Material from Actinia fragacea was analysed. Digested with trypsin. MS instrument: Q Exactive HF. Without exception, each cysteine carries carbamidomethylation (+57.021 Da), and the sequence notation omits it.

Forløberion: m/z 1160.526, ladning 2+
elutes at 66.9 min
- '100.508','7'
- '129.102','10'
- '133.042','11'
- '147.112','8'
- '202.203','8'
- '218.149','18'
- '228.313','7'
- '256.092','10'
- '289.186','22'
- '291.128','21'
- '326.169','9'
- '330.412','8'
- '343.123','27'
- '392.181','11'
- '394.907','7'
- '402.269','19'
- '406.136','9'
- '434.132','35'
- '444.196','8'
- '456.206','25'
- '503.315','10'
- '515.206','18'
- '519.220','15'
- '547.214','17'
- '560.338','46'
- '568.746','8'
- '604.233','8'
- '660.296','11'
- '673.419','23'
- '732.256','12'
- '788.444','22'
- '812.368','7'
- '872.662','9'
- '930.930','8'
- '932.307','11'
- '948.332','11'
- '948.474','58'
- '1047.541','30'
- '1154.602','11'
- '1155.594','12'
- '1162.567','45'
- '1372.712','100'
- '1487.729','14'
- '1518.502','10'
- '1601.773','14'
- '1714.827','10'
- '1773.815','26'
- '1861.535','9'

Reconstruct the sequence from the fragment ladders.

The 2+ precursor at m/z 1160.526 corresponds to a neutral mass of 2319.037 Da.

y ions: C-terminus first, starting mass water plus a proton (19.018):
y1 147.112: +128.094 = K
y2 218.149: +71.037 = A
y3 289.186: +71.037 = A
y4 402.269: +113.083 = L/I
y5 503.315: +101.046 = T
y6 560.338: +57.023 = G
y7 673.419: +113.081 = L/I
y8 788.444: +115.025 = D
y9 948.474: +160.030 = C(+57.02)
y10 1047.541: +99.067 = V
y11 1162.567: +115.026 = D
y13 1372.712: +210.145 = a mass that would fit L/I + P
y14 1487.729: +115.017 = D
y15 1601.773: +114.044 = N
y17 1773.815: +172.042 = a mass that would fit D + G
What remains between the final y ion and the whole peptide (MH+)? 546.23 = a gap, left open

b series, N-terminal residue first, counted from a proton (1.007):
b ion 434.132: +433.125 = a gap, left open
b ion 547.214: +113.082 = L/I
b ion 604.233: +57.019 = G
b ion 948.332: +344.099 = a gap, left open

Joining the ladders at b 604.233 and y 1601.773: 115.05 = D

These steps get as far as <433.125>LGDND<210.145>DVCDLGTLAAK, leaving the gaps open. L = Leu or Ile.

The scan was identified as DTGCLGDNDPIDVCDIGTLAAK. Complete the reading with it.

433.125: DTGC[Carbamidomethyl], 433.127 by calculation
210.145: PI, 210.137 by calculation
Whole peptide: calculated 2319.036 Da, measured 2319.037.

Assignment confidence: confident
Matched peaks: 1372.71 y13, 948.47 y9, 560.34 y6, 1162.57 y11, 434.13 b4, 1047.54 y10, 1773.82 y17, 673.42 y7, 289.19 y3, 788.44 y8, 402.27 y4, 218.15 y2, 547.21 b5, 519.22 a5, 1487.73 y14, 1601.77 y15, 133.04 immonium C(cam), 948.33 b9, 129.10 y1-H2O, 256.09 b3-H2O, 503.32 y5, 406.14 a4, 326.17 int. DPI, 604.23 b6, 147.11 y1